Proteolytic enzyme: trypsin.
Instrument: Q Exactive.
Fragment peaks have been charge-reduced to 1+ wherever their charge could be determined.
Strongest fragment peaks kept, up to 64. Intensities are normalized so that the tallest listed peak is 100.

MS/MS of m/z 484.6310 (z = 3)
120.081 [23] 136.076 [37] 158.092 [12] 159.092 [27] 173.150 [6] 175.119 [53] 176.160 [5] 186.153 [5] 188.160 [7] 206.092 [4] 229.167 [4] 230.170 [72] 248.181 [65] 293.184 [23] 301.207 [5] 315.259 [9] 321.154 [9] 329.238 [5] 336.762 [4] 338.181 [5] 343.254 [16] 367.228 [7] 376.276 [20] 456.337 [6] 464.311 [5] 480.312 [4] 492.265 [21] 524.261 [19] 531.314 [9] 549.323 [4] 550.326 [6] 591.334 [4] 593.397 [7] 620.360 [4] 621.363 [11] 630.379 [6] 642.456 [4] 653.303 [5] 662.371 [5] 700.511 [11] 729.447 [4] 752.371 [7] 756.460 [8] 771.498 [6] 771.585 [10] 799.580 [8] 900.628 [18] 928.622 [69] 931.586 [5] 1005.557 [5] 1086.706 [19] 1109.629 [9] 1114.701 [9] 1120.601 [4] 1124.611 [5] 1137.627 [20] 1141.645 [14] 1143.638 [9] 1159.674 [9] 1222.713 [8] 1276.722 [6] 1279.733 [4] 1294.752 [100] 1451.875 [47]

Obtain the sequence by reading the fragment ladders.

Given a precursor m/z of 484.6310 and a charge of 3+, the neutral mass equals 1450.871 Da.

Starting from water plus a proton (19.018), the y series reads from the C-terminus:
y1 175.119: +156.101 = R
y2 338.181: +163.062 = Y
y3 524.261: +186.080 = W
y4 653.303: +129.042 = E
y5 752.371: +99.068 = V
y6 1109.629: +357.258 = K(+229.16)
Step from the final y ion to the whole peptide (MH+): 342.25 = L/I with the terminal +229.16

b ions in order from the N-terminus, measured from a proton (1.007):
b1 343.254: +342.247 = L/I with the terminal +229.16
b2 700.511: +357.257 = K(+229.16)
b3 799.580: +99.069 = V
b4 928.622: +129.042 = E
b5 1114.701: +186.079 = W
How far from the last b ion to MH+ minus water? 319.17 = a gap that fits R + Y (order open)

The matched sequence, [+229.1629]-LK[+229.1629]VEWYR, has a theoretical mass of 1450.870 Da. The ladders do not distinguish L from I.

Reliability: 99%
Fragment matches: 136.076 imm(Y) | 158.092 y1-NH3 | 159.092 imm(W) | 175.119 y1 | 230.170 whole tag | 315.259 a1 | 321.154 y2-NH3 | 338.181 y2 | 343.254 b1 | 524.261 y3 | 630.379 b6-H2O²⁺ | 653.303 y4 | 700.511 b2 | 752.371 y5 | 771.585 a3 | 799.580 b3 | 900.628 a4 | 928.622 b4 | 1086.706 a5 | 1109.629 y6 | 1114.701 b5 | 1451.875 parent